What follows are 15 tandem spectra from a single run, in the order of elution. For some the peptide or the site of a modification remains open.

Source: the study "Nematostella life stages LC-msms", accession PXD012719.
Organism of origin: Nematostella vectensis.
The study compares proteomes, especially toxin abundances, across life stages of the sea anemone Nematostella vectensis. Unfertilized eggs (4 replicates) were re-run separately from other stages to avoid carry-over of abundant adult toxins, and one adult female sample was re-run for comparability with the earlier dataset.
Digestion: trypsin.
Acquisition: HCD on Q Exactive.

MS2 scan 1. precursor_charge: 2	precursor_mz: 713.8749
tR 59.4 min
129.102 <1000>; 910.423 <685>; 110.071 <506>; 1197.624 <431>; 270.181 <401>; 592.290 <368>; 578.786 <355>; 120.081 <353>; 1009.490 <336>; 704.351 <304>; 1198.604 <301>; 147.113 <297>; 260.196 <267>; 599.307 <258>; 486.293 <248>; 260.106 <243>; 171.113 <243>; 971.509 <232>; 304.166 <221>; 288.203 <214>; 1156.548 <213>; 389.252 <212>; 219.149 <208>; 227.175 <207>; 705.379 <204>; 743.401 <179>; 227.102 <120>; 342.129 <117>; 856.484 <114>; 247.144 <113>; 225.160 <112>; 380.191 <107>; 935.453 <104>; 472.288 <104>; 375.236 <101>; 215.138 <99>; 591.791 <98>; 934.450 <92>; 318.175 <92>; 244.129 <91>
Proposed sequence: IGVFVGEDKYGNK isolated at M+1
Posterior probability: 0.99
Formula: C65H100N16O20; Cleavages seen: 6 of 12; Protein: NADH dehydrogenase [ubiquinone] 1 alpha subcomplex subunit 12 (NEMVEDRAFT_v1g181597, A7RT53); Taxon: Nematostella vectensis
Peak annotations:
120.081 → imm(F)
129.102 → y1-H2O
147.113 → y1
171.113 → b2
244.129 → y2-NH3
270.181 → b3
304.166 → int GVF
318.175 → y3
578.786 → y10++
910.423 → y8
1009.490 → y9
1156.548 → y10

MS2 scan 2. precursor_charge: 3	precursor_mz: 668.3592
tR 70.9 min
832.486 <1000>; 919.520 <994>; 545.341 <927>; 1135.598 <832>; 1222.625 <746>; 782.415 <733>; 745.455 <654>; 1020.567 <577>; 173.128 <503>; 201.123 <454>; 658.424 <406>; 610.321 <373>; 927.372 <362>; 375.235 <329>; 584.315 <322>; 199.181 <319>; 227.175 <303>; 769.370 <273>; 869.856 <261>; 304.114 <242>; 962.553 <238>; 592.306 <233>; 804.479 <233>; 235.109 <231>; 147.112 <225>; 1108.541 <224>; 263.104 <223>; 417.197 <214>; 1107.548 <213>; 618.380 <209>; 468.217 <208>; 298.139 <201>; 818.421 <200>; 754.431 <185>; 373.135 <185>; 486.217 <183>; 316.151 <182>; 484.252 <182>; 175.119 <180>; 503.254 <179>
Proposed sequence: TRPEIGQPC[Carbamidomethyl]SASVTLSGIK isolated at M+2
Posterior probability: 0.85
Formula: C84H145N25O29S; Cleavages seen: 6 of 18; Protein: PH domain-containing protein (NEMVEDRAFT_v1g240155, A7RRG1); Taxon: Nematostella vectensis
Peak annotations:
147.112 → y1
484.252 → b4
610.321 → y12++
618.380 → y6
782.415 → b7
804.479 → y8
962.553 → y10

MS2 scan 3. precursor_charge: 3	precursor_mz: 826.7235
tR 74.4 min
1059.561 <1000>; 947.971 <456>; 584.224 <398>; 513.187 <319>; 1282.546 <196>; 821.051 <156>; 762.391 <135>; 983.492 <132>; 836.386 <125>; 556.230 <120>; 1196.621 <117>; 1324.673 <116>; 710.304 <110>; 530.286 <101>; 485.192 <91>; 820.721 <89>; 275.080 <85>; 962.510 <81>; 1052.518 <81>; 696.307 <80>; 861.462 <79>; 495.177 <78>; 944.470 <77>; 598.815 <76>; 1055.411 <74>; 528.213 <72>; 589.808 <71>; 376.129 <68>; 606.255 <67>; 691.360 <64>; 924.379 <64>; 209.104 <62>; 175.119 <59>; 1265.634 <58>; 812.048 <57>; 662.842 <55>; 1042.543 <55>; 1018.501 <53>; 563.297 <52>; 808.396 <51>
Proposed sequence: [Carbamidomethyl]-C[Carbamidomethyl]GTHAPGWMVGAHPTVAQGMVTR
Posterior probability: 0.70
Peak annotations:
175.119 → y1
209.104 → int HA
275.080 → b2
376.129 → b3
485.192 → a4
495.177 → b4-H2O
513.187 → b4
528.213 → b9++
530.286 → y10++
556.230 → a5
563.297 → y5
584.224 → b5
589.808 → y11-H2O++
598.815 → y11++
606.255 → b11++
662.842 → y13++
691.360 → y6
710.304 → b13++
762.391 → y7
820.721 → parent-H2O+++
821.051 → parent-NH3+++
861.462 → y8
924.379 → b8
947.971 → y18++
962.510 → y9
983.492 → y19++
1042.543 → y10-NH3
1055.411 → b9
1059.561 → y10
1196.621 → y11
1282.546 → b12
1324.673 → y13

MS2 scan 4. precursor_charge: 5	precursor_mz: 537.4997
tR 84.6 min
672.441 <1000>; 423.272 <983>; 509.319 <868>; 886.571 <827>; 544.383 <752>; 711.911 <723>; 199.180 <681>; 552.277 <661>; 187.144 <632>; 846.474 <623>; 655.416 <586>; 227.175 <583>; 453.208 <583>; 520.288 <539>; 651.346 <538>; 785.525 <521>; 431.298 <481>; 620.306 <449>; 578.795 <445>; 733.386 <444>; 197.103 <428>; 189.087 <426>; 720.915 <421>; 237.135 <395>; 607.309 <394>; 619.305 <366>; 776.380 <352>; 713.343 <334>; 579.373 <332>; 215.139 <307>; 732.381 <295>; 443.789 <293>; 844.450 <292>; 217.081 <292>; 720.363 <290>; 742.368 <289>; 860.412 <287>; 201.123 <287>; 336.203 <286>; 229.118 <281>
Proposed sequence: SEVHVVSTPTKDAAEFVTIQLK[Carbamidomethyl]VK
Posterior probability: 0.35
Peak annotations:
187.144 → int TI-CO
189.087 → a2
201.123 → int VT
215.139 → int TI
217.081 → b2
229.118 → int EV
237.135 → int VH
336.203 → int VHV
431.298 → y3
443.789 → y7++
453.208 → b4
544.383 → y4
552.277 → b5
651.346 → b6
655.416 → y5-NH3
672.441 → y5
720.363 → b7-H2O
776.380 → b15++
785.525 → y6
886.571 → y7

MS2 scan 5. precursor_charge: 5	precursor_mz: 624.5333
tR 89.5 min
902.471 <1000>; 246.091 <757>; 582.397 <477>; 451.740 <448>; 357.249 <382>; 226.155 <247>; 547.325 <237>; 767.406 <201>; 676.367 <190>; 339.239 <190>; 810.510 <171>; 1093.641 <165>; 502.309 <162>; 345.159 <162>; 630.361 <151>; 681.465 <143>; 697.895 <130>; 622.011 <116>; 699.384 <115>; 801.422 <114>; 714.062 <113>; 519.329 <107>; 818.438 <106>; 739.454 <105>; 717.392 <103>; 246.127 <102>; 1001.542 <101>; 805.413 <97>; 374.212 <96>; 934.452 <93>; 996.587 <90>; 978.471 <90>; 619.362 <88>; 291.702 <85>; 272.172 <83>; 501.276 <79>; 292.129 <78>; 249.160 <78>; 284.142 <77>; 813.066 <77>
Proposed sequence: KPIYQSTC[Carbamidomethyl]LYGHFKPGFPWEVPKPLK isolated at M+1
Posterior probability: 0.99
Formula: C151H221N35O35S; Cleavages seen: 15 of 25; Protein: S-adenosylmethionine synthase (NEMVEDRAFT_v1g233095, A7SEP6); Taxon: Nematostella vectensis
Peak annotations:
226.155 → b2
291.702 → y5++
292.129 → int YQ
339.239 → b3
357.249 → y3
547.325 → y9++
582.397 → y5
622.011 → y16+++
630.361 → b5
676.367 → y17+++
681.465 → y6
697.895 → y12++
699.384 → b6-H2O
714.062 → y18+++
717.392 → b6
767.406 → y19+++
810.510 → y7
813.066 → b20+++
818.438 → b7
978.471 → b8
996.587 → y8
1093.641 → y9

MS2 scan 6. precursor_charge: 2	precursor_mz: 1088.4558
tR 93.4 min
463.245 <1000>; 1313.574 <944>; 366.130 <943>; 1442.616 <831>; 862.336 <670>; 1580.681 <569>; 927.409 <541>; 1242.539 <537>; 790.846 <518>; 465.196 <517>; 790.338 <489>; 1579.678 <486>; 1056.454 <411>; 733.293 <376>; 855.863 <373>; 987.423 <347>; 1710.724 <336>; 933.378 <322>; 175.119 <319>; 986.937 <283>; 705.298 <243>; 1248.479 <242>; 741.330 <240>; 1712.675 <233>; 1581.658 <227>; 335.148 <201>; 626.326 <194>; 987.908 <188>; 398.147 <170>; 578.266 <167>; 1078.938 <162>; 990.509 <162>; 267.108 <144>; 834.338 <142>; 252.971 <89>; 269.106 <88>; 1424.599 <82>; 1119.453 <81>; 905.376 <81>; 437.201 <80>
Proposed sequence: SDYVMHEAWEWYDKC[Carbamidomethyl]R isolated at M+1
Posterior probability: 0.99
Formula: C97H131N25O29S2; Cleavages seen: 14 of 15; Protein: Protein DD3-3 (NEMVEDRAFT_v1g237252, A7SGR6); Taxon: Nematostella vectensis
Peak annotations:
175.119 → y1
267.108 → int HE
269.106 → int MH
335.148 → y2
366.130 → b3
398.147 → int MHE
437.201 → a4
463.245 → y3
465.196 → b4
578.266 → y4
705.298 → a6
733.293 → b6
741.330 → y5
790.338 → y11++
790.846 → y11++ iso1
855.863 → y12++
862.336 → b7
905.376 → a8
927.409 → y6
933.378 → b8
986.937 → y14++
1056.454 → y7
1078.938 → parent-H2O++
1119.453 → b9
1242.539 → y8
1248.479 → b10
1313.574 → y9
1424.599 → y10-H2O
1442.616 → y10
1579.678 → y11
1580.681 → y11 iso1
1710.724 → y12
1712.675 → b13

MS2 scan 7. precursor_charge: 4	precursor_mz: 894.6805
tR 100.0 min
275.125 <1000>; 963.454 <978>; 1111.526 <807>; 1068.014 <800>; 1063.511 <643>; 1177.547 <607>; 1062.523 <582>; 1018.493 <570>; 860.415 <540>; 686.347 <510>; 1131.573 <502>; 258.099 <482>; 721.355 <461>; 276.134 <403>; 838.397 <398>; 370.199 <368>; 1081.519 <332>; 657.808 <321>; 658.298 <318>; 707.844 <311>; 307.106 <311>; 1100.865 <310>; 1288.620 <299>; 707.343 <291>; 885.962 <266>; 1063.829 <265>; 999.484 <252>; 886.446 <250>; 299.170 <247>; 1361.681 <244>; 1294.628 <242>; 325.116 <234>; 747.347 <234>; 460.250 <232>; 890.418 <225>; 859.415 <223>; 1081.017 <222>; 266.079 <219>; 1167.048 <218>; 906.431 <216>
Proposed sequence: HHIGYLFMPHGLGHFMGIDVHDVGGYPEGVER isolated at M+2
Posterior probability: 0.90
Formula: C163H233N45O43S2; Cleavages seen: 10 of 31; Protein: Xaa-Pro dipeptidase (NEMVEDRAFT_v1g236342, A7RHF5); Taxon: Nematostella vectensis
Peak annotations:
275.125 → b2
370.199 → b3-H2O
460.250 → y4
657.808 → y12++
686.347 → y6
707.343 → y13++
707.844 → y13++ iso1
906.431 → y8
963.454 → y9
999.484 → b8
1062.523 → y10
1081.017 → b19++
1081.519 → b19++ iso1
1177.547 → y11

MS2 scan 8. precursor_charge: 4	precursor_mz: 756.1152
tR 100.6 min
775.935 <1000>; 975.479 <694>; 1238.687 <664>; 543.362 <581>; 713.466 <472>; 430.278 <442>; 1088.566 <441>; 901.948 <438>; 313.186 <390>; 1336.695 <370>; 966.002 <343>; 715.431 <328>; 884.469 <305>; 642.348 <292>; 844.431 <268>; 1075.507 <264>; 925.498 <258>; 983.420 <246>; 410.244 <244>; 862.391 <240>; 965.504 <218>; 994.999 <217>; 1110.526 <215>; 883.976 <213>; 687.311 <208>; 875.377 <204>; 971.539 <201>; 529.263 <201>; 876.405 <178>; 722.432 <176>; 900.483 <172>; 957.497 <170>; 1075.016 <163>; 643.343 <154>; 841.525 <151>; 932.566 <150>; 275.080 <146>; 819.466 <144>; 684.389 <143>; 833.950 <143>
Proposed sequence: AINC[Carbamidomethyl]EVIAC[Carbamidomethyl]SVDSEYSHLAWTNVPRK isolated at M+2
Posterior probability: 0.90
Formula: C130H203N37O42S2; Cleavages seen: 7 of 25; Protein: thioredoxin-dependent peroxiredoxin (NEMVEDRAFT_v1g198315, A7RK73); Taxon: Nematostella vectensis
Peak annotations:
687.311 → b6
844.431 → y14++
901.948 → y15++
971.539 → y8
994.999 → y17++
1075.016 → y18++
1110.526 → y19++

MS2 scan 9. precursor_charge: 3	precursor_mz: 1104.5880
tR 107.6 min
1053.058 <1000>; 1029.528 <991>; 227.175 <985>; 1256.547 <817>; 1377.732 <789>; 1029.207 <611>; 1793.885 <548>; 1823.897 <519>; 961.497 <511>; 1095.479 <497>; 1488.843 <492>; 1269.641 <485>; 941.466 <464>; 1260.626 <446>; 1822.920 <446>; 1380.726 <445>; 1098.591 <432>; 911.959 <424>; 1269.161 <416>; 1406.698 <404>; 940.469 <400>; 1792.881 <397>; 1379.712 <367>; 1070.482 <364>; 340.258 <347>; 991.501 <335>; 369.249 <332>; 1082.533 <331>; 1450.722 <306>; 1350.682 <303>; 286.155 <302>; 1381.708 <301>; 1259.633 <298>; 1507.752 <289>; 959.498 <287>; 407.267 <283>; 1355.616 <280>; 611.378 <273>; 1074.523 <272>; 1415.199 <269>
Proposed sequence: ILIAAEYSGTKIEVPAFTFGKDNHTAEFLK isolated at M+1
Posterior probability: 0.90
Formula: C154H236N36O45; Cleavages seen: 14 of 29; Protein: Elongation factor 1-gamma (NEMVEDRAFT_v1g178546, A7RIW1); Taxon: Nematostella vectensis
Peak annotations:
227.175 → b2
340.258 → b3
369.249 → int LIAA
407.267 → y3
611.378 → b6
911.959 → y16++
941.466 → y8-H2O
959.498 → y8
961.497 → y17++
1074.523 → y9
1098.591 → parent-NH3+++
1259.633 → y11
1260.626 → y23-NH3++
1269.161 → y23++
1350.682 → y24++
1379.712 → b26-NH3++
1406.698 → y12
1415.199 → y25++
1450.722 → y26++
1488.843 → b14
1507.752 → y13
1822.920 → y16

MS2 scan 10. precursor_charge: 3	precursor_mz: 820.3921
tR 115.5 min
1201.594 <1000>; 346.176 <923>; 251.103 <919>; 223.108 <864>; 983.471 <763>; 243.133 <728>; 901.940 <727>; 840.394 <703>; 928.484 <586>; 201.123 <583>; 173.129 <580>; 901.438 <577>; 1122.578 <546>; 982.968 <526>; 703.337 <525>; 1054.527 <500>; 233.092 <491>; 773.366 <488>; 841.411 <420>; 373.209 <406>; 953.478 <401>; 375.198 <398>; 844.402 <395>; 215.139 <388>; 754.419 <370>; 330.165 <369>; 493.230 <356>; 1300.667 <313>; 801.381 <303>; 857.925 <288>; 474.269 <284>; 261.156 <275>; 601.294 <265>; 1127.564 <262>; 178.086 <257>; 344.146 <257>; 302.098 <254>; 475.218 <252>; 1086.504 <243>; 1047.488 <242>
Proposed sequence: IDDLEKNIGELMNQAGVDEPEK isolated at M+2
Posterior probability: 0.45
Also possible: IDDLEKNIGELMN[Deamidated]QAGVDEPEK isolated at M+1 0.20; IDDLEKN[Deamidated]IGELMNQAGVDEPEK isolated at M+1 0.15; IDDLEKNIGELMNQ[Deamidated]AGVDEPEK isolated at M+1 0.05
Either deamidation, or the instrument picked a heavier isotope.
Protein: Heat shock factor-binding protein 1 (NEMVEDRAFT_v1g237320, A7SJY7); Taxon: Nematostella vectensis
Peak annotations for the first candidate:
201.123 → a2
344.146 → b3
373.209 → y3
773.366 → y7
844.402 → y8
1086.504 → y10
1127.564 → b10

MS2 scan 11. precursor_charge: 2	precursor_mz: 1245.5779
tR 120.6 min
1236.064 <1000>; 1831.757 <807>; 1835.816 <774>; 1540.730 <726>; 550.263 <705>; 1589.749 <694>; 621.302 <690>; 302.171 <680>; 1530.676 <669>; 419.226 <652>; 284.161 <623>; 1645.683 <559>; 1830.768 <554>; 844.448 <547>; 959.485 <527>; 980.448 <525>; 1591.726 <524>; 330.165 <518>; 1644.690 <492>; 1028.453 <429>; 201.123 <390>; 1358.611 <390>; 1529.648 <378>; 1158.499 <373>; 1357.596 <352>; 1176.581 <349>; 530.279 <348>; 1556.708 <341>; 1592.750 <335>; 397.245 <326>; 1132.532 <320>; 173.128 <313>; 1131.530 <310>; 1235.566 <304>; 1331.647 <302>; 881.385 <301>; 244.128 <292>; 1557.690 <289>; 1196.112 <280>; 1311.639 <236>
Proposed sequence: SLTLDKWDGDTVEFMEAMGNTK isolated at M+2
Posterior probability: 0.99
Formula: C107H166N26O38S2; Cleavages seen: 13 of 21; Protein: Uncharacterized protein (NEMVEDRAFT_v1g204606, A7RZU7); Taxon: Nematostella vectensis
Peak annotations:
173.128 → a2
201.123 → b2
244.128 → int DK
284.161 → b3-H2O
302.171 → b3
330.165 → int TLD
397.245 → b4-H2O
419.226 → y4
530.279 → b5
550.263 → y5
621.302 → y6
844.448 → b7
881.385 → y8
959.485 → b8
1028.453 → y9
1131.530 → b10
1132.532 → b10 iso1
1235.566 → parent-H2O++
1236.064 → parent-NH3++
1331.647 → b12
1357.596 → y12
1358.611 → y12 iso1
1529.648 → y14
1589.749 → b14-H2O
1644.690 → y15
1645.683 → y15 iso1
1830.768 → y16
1831.757 → y16 iso1

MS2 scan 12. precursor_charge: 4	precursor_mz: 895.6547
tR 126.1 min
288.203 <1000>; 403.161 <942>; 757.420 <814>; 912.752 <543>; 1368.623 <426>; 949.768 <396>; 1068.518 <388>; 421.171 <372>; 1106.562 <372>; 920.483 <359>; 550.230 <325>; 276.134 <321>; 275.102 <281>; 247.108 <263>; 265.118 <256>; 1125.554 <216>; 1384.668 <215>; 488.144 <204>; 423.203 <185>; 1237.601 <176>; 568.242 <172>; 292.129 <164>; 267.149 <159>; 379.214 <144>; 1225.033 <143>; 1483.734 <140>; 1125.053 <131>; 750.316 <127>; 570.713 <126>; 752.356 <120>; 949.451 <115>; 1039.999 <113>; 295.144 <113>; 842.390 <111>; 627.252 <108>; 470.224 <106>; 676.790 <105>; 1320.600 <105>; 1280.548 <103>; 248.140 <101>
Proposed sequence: EYQFFQPDC[Carbamidomethyl]DLGGGAHC[Carbamidomethyl]IVFMWYPEKDLR isolated at M+1
Posterior probability: 0.90
Formula: C163H228N40O46S3; Cleavages seen: 13 of 28; Protein: TCTP domain-containing protein (NEMVEDRAFT_v1g132059, A7SUA9); Taxon: Nematostella vectensis
Peak annotations:
248.140 → int QF-CO
265.118 → a2
267.149 → int FF-CO
275.102 → b2-H2O
276.134 → int QF
288.203 → y2
292.129 → int YQ
295.144 → int FF
379.214 → y6++
403.161 → b3-H2O
421.171 → b3
423.203 → int QFF
470.224 → int PEKD
488.144 → int PDC[Carbamidomethyl]D
550.230 → b4-H2O
568.242 → b4
757.420 → y6
912.752 → y23+++
920.483 → y7
1039.999 → y17++
1068.518 → y18++
1106.562 → y8
1125.053 → y19++
1125.554 → y19++ iso1
1237.601 → y9
1368.623 → y23++
1384.668 → y10
1483.734 → y11

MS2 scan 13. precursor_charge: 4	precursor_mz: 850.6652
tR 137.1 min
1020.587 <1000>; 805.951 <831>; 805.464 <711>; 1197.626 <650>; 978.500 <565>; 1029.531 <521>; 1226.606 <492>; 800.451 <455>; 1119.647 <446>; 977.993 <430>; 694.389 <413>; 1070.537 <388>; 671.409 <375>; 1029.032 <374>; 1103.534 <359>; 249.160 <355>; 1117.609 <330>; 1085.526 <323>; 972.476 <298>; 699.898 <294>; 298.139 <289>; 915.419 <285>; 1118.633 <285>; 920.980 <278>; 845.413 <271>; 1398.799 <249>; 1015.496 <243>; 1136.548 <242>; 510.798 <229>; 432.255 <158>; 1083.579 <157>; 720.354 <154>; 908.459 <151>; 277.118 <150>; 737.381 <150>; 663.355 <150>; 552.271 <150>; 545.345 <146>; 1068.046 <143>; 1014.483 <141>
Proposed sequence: LLYC[Carbamidomethyl]LWTC[Carbamidomethyl]M[Oxidation]GQDDDPFFVVPTKPLPPDR isolated at M+3
Posterior probability: 0.90
Formula: C155H230N36O44S3; Cleavages seen: 7 of 27
Peak annotations:
510.798 → y9++
663.355 → b5
694.389 → y6
805.464 → y14++
845.413 → parent-H2O++++
977.993 → y17++
978.500 → y17++ iso1
1020.587 → y9
1070.537 → y19++
1119.647 → y10

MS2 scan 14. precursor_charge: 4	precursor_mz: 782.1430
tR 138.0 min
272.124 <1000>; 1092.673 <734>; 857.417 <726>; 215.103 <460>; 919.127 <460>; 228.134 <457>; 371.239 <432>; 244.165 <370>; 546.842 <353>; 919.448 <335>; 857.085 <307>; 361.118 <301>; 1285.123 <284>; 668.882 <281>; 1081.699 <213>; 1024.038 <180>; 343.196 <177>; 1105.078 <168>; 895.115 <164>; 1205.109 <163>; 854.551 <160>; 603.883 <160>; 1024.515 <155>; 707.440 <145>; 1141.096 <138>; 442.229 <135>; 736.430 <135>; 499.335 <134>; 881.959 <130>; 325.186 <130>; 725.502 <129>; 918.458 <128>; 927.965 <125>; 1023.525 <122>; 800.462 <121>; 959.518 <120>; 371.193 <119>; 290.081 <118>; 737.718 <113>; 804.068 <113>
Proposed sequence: DVGVAIC[Carbamidomethyl]EAFEM[Oxidation]ADKGDFAGAVELLKPVR isolated at M+2
Posterior probability: 0.90
Formula: C137H219N35O44S2; Cleavages seen: 12 of 28; Protein: Tetratricopeptide repeat protein 38 (NEMVEDRAFT_v1g141816, A7T1J3); Taxon: Nematostella vectensis
Peak annotations:
215.103 → b2
228.134 → int GVA
272.124 → b3
343.196 → a4
361.118 → int C[Carbamidomethyl]EA
371.193 → b4
371.239 → y3
442.229 → b5
499.335 → y4
725.502 → y6
800.462 → y15++
854.551 → y7
857.085 → y23+++
857.417 → y23+++ iso1
1105.078 → y20++
1205.109 → y22++
1285.123 → y23++

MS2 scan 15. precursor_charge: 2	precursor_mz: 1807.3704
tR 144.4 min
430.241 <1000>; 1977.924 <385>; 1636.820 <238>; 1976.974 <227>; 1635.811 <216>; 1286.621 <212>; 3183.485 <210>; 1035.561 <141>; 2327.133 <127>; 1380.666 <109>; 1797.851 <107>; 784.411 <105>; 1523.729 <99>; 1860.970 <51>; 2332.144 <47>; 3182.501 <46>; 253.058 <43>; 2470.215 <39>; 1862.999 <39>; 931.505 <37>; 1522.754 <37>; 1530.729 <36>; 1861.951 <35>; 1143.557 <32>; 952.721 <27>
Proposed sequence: SVFEELFPGHHELIPYMWLPQWTGATDPSAR isolated at M+2
Posterior probability: 0.60
Peak annotations:
430.241 → y4
1143.557 → b10
1286.621 → y12
1380.666 → y24++
1522.754 → b13
1635.811 → b14
1636.820 → b14 iso1
1797.851 → parent-NH3++
2332.144 → y20
3182.501 → b27
3183.485 → b27 iso1